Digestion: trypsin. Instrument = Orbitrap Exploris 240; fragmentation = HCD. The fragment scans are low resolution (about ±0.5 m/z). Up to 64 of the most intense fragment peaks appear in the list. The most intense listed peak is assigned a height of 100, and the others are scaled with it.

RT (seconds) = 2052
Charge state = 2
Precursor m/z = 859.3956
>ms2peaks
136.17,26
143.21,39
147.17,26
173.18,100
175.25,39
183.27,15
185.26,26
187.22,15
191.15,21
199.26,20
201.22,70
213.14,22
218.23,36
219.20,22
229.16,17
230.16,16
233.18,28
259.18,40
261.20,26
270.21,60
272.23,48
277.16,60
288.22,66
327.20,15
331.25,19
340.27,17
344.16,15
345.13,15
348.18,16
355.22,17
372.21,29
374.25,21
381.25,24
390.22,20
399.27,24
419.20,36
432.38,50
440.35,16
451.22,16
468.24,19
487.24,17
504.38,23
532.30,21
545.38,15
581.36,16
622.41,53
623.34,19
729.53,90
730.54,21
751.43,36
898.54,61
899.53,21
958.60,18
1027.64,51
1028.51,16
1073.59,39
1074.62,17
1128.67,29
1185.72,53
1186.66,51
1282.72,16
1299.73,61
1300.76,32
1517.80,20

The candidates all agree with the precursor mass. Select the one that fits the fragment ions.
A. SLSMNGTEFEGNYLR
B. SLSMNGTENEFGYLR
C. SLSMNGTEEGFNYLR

A = SLSMNGTEFEGNYLR.

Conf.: 99%
Peaks accounted for:
136.17: Imm-Y
173.18: a2
175.25: y1
183.27: b2-H2O
201.22: b2
270.21: b3-H2O or y2-H2O
288.22: b3 or y2
419.20: b4
451.22: y3
622.41: y5
623.34: y5+i
751.43: y6
898.54: y7
899.53: y7+i
1027.64: y8
1028.51: y8+i
1128.67: y9
1185.72: y10
1282.72: y11-NH3
1299.73: y11
1300.76: y11+i
1517.80: y13